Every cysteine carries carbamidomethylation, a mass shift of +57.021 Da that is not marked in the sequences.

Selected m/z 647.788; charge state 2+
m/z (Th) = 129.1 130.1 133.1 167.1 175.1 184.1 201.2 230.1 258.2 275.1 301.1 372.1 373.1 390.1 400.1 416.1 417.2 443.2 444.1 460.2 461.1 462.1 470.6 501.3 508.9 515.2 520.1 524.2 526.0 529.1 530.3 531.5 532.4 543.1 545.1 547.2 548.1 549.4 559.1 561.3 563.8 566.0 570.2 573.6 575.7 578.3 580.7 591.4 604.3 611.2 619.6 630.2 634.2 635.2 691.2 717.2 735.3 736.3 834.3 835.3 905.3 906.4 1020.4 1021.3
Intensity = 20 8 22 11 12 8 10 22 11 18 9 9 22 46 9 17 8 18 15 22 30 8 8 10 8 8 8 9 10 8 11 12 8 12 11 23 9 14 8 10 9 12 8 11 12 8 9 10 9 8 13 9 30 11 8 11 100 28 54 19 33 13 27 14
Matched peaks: 735.3 = y7, 834.3 = y8, 390.1 = b3, 905.3 = y9, 461.1 = b4, 634.2 = y6, 736.3 = y7 13C, 1020.4 = y10, 547.2 = y5, 373.1 = b3-NH3, 460.2 = y4, 275.1 = b2, 443.2 = y4-NH3 or b4-H2O, 1021.3 = y10 13C, 906.4 = y9 13C, 175.1 = y1, 543.1 = b5-NH3, 635.2 = y6 13C, 372.1 = b3-H2O, 548.1 = y5 13C, 462.1 = b4 13C, 529.1 = y5-H2O
Proposed sequence: CNDAVTSSPSTR, probability 99%
PTMs: only the fixed ones; Theoretical neutral mass: 1293.5619 Da; Observed mass: 1293.561 Da

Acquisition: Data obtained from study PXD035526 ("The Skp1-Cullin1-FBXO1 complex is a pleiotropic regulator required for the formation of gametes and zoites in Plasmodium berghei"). The sample comes from Plasmodium berghei anka. Fragment tolerance: 0.5 m/z.